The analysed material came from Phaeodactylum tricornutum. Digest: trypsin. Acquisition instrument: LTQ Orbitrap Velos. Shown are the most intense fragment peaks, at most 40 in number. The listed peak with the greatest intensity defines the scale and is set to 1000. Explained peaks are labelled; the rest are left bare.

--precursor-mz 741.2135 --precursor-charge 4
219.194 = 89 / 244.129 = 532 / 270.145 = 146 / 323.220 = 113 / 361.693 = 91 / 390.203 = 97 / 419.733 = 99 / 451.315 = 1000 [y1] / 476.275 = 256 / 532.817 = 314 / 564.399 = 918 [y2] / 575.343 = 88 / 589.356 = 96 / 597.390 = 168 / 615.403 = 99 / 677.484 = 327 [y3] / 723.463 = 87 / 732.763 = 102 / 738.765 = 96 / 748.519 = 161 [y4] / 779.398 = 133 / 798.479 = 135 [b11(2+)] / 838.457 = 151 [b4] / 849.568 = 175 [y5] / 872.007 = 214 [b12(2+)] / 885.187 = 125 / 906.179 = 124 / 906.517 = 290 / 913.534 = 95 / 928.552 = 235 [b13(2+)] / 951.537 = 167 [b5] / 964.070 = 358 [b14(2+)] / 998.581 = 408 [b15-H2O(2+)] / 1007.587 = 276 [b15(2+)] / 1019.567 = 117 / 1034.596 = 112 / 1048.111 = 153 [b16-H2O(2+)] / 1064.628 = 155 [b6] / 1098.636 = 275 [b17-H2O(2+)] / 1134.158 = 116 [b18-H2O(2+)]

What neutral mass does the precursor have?
It is 2960.825 Da, since (m/z − 1.00728) × 4 gives that value.

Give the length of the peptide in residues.
Number of residues: 21.

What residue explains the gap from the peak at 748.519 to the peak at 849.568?
It works out to 101.049, which fits threonine (T) (residue mass 101.048).

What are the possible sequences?
(itraq8)-EYLQLLLPAHIFLASVTALLK(itraq8) - good, 90%

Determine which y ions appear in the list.
y1, y2, y3, y4 and y5.